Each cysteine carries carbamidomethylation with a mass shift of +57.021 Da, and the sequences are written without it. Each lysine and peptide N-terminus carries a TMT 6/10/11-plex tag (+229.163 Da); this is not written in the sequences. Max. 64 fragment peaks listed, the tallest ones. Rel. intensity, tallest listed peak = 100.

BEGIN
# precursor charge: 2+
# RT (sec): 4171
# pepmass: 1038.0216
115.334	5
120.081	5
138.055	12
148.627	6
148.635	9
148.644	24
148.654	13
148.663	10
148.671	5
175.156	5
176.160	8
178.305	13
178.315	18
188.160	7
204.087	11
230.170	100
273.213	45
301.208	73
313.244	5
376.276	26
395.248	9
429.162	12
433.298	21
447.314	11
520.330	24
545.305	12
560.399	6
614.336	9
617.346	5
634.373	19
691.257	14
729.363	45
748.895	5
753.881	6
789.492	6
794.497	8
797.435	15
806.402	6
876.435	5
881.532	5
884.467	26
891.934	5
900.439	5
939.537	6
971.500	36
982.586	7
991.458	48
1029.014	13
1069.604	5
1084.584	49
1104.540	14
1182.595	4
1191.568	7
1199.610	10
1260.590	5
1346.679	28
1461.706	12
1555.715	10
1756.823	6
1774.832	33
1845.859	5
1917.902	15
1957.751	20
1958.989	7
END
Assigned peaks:
Imm-F 120.081
whole tag 230.170
a1 273.213
b1 301.208
y1 376.276
internal-PSED 429.162
y2 433.298
y3 520.330
b4 614.336
y4-NH3 617.346
y4 634.373
internal-PSEDFD 691.257
b5 729.363
y5 797.435
b6 876.435
y6 884.467
y7 971.500
b7 991.458
parent-H2O++ 1029.014
y8 1084.584
b8 1104.540
y9-NH3 1182.595
b9 1191.568
y9 1199.610
b10-H2O 1260.590
y10 1346.679
y11 1461.706
b12 1555.715
y14-H2O 1756.823
y14 1774.832
Plausible peptides:
* APSEDFDLSSYNSGK (0.99)
Modified residues: only the fixed ones | Molecular formula: C85[13C]8H141N19[15N]2O32 | Calculated monoisotopic mass: 2074.0261 Da | Intensity explained: 71% | Precursor neutral mass: 2074.029 Da | Stretches of unproven order: P2-E4

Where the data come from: Material from Arabidopsis thaliana was analysed. Recorded for this sample: strain: Col-4; material: seedlings; genotype: wild type; medium: half-strength Murashige and Skoog, 1% sucrose, agar; fraction: 5. Protein digestion was performed with trypsin. The spectra come from Orbitrap Fusion Lumos, and fragmentation was by HCD.